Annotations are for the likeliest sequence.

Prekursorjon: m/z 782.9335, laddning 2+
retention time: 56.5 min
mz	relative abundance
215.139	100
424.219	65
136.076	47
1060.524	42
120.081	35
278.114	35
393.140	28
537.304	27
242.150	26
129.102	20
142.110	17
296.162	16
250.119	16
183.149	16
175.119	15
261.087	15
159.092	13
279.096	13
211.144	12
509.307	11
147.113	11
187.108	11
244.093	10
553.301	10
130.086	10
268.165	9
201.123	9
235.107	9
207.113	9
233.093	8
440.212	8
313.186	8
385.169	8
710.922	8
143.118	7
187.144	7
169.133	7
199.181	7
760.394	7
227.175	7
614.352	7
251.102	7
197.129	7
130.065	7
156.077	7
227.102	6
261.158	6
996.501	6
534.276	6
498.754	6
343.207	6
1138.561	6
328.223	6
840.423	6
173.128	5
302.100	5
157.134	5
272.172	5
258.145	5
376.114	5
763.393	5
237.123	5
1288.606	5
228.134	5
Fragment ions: y2+ +PV at 215.14, y3+ +L at 328.22, b2+ +IP at 211.14, b5+ +ENV at 553.30, b9+ at 996.50, y2-H2O+ at 197.13, a2+ at 183.15
Proposed peptide: IPENVSLQDAAVLPV (90%)
Chemical formula: C70H117N17O23
Mass error: +1.0 ppm
Source protein: Quinone oxidoreductase-like protein 2 (Cryzl2, Q3UNZ8)
Location: 132-146
Taxon: Mus musculus
Stretches of unproven order: I1-P2, E3-V5, S6-D9, A10-V12, P14-V15

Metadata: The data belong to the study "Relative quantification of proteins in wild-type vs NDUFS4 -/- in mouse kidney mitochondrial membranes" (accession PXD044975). Organism(s): Mus musculus. Experimental condition: material: kidney mitochondrial membranes; genotype: Ndufs4 knockout (-/-); health: Leigh syndrome model; time: age 4-5 weeks. Protein digestion was performed with trypsin. Run on Q Exactive HF, fragmented with HCD.